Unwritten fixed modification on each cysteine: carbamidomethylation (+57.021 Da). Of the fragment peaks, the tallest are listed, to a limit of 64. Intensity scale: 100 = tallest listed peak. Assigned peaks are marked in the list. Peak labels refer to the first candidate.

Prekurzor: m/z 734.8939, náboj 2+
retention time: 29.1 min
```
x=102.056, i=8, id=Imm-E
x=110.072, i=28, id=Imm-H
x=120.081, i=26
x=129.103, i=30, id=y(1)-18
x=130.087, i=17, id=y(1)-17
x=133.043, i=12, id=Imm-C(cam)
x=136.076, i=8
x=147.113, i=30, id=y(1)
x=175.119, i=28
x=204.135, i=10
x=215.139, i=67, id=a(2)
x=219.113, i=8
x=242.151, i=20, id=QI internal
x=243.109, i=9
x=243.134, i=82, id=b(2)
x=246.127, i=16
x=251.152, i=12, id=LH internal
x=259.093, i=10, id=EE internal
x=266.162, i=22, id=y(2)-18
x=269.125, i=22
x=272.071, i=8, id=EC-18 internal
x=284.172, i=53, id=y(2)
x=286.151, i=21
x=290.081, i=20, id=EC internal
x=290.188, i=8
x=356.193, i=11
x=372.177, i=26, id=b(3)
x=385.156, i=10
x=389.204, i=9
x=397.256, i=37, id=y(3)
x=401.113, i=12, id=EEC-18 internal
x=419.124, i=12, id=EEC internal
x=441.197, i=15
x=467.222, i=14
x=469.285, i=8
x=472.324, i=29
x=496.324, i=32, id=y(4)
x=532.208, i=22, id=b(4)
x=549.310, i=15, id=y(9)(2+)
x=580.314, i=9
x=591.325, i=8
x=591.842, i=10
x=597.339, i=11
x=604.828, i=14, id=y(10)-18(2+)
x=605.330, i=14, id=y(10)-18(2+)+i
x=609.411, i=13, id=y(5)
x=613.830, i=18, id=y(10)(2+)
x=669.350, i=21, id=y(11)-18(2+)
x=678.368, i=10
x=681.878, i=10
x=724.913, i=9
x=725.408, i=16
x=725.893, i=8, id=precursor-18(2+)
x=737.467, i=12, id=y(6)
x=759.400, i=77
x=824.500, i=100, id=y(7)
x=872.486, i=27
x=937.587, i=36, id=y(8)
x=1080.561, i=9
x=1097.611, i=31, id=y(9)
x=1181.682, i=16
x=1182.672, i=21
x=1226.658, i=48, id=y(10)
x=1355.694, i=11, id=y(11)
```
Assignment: IEECISQIVLHK, very strong
Elemental formula: C64H109N17O20S; Calculated monoisotopic mass: 1467.7756 Da; Share of listed intensity explained: 65%; Bond coverage: 11 of 11; Protein match: Protein diaphanous homolog 1 (DIAPH1, O60610)

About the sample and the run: The sample comes from Homo sapiens. Conditions of this sample: run type: fraction series; strain: Hep3B; material: cells; health: hepatocellular carcinoma; method: Q Exactive, data-dependent LC-MS/MS; fraction: fraction 8. Acquired with HCD fragmentation.